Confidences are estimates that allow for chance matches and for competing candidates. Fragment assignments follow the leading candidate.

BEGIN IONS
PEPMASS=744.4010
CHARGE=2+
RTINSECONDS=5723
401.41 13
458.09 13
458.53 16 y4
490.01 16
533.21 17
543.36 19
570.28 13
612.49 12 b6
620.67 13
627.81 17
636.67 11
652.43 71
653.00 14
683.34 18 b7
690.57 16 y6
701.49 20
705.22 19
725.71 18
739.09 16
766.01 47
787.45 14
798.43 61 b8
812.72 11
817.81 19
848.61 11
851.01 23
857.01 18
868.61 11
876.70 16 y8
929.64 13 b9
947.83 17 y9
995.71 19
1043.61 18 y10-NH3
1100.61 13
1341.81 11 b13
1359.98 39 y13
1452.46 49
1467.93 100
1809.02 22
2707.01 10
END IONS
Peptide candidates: {"KADILAADMTPTLK": "99%"}
PTMs: none; Theoretical neutral mass: 1486.8065 Da; Explained intensity: 27%; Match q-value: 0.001; Neutral mass: 1486.787 Da; Order not shown by the fragments: A2-L5, P11-L13

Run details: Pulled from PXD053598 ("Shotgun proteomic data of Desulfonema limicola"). The sample comes from Desulfonema limicola str. Jadebusen. Conditions of this sample: strain: Jadebusen; material: cells; extract: whole-cell urea/thiourea lysate, tryptic in-solution digest (shotgun). Protease for the digest: trypsin. Instrument of acquisition: Bruker Daltonics amaZon series. Fragment m/z values are accurate only to about 0.5.